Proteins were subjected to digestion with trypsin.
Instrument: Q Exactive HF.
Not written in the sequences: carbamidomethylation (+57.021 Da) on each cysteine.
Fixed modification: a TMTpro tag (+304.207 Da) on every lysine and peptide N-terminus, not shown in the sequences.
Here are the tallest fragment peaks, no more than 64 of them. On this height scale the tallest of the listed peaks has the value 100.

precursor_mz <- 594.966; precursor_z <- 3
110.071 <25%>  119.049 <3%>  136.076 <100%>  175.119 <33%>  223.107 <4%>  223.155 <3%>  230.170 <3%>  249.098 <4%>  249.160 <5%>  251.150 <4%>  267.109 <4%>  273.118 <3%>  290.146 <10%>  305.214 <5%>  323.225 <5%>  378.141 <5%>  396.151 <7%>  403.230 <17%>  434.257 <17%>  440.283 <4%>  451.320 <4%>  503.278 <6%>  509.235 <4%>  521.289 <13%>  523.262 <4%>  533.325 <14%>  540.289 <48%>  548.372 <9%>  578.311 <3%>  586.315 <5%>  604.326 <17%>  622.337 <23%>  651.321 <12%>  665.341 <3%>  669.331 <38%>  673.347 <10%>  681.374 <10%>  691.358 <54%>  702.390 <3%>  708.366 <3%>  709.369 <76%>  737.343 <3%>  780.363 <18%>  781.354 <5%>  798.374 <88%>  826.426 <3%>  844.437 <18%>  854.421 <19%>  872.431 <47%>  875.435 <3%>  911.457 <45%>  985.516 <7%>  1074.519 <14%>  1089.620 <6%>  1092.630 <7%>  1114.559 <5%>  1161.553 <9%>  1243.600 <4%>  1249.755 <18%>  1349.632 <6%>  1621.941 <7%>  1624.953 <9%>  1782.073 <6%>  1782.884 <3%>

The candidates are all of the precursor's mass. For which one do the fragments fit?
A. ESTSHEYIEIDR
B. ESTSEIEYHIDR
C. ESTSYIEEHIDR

Answer: C
Totals of matched b and y ions: 10 for A, 12 for B and 18 for C.

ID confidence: confident, 99%
Fragment annotation: 136.076 is Imm-Y | 798.374 is y6 | 709.369 is b4 | 691.358 is b4-H2O | 540.289 is y4 | 872.431 is b5 | 911.457 is y7 | 669.331 is y5 | 175.119 is y1 | 110.071 is Imm-H | 622.337 is b3 | 854.421 is b5-H2O | 844.437 is a5 | 780.363 is y6-H2O | 403.230 is y3 | 604.326 is b3-H2O | 434.257 is b1 | 1074.519 is y8 | 521.289 is b2 | 651.321 is y5-H2O | 681.374 is a4 | 290.146 is y2 | 1161.553 is y9 | 396.151 is int EEH | 985.516 is b6 | 1349.632 is y11 | 503.278 is b2-H2O | 305.214 is whole tag | 378.141 is int EEH-H2O | 781.354 is y6-NH3 | 1114.559 is b7 | 267.109 is int EH | 509.235 is int IEEH | 1243.600 is b8 | 523.262 is y4-NH3 | 249.098 is int EH-H2O | 251.150 is int HI | 223.155 is int HI-CO | 1782.884 is p | 273.118 is y2-NH3